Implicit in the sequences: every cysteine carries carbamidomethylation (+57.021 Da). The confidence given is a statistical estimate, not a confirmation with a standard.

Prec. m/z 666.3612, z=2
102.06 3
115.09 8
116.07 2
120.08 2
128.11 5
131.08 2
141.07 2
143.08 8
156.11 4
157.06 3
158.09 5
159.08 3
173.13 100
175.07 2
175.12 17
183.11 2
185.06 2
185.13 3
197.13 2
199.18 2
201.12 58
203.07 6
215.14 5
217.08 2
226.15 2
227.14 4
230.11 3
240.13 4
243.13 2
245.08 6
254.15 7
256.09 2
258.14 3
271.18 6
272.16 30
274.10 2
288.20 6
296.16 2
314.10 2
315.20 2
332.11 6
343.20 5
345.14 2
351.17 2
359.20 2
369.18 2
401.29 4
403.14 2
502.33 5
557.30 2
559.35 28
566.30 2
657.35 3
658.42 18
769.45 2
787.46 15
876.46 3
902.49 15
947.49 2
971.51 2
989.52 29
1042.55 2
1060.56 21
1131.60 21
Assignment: SLAASDEVGTILR [very high]
Calculated monoisotopic mass: 1330.7092 Da
Precursor error: -1.0 ppm
Matched intensity: 93%
Backbone bonds with an ion: 11 of 12
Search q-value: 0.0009
Protein match: D-lactate dehydratase (Bm1804, A0A0H5S602)
Organism: Brugia malayi
Neutral mass: 1330.708 Da
Ion assignments: a2 = 173.13 | b2 = 201.12 | b3 = 272.16 | y9 = 989.52 | y5 = 559.35 | y10 = 1060.56 | y11 = 1131.60 | y6 = 658.42 | y1 = 175.12 | y7 = 787.46 | y8 = 902.49 | int AA-28 = 115.09 | int AA = 143.08 | b3-18 = 254.15 | int SD = 203.07 | int SDE = 332.11 | y2 = 288.20 | y2-17 = 271.18 | int DE = 245.08 | b4 = 343.20 | y1-17 = 158.09 | y4 = 502.33 | int TI = 215.14 | y3 = 401.29 | int VGT-18 = 240.13 | int AS = 159.08 | int VGT = 258.14 | imm(E) = 102.06 | int LA = 185.13 | int AAS = 230.11 | precursor-18^2+ = 657.35 | y7-18 = 769.45 | b2-18 = 183.11 | int AS-18 = 141.07 | y11^2+ = 566.30 | int ASD-18 = 256.09 | int SD-28 = 175.07 | int AS-28 = 131.08 | y11-18^2+ = 557.30 | int AASD = 345.14 | int ASDE = 403.14 | int SDE-18 = 314.10 | int SD-18 = 185.06 | y9-18 = 971.51 | int ASD = 274.10 | int TI-18 = 197.13 | y10-18 = 1042.55 | int DE-28 = 217.08 | a4 = 315.20

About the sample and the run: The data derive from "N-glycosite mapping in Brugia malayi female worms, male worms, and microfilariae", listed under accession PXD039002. Taxonomy: Brugia malayi. The protease here was trypsin. Spectra from Q Exactive, fragmentation method HCD.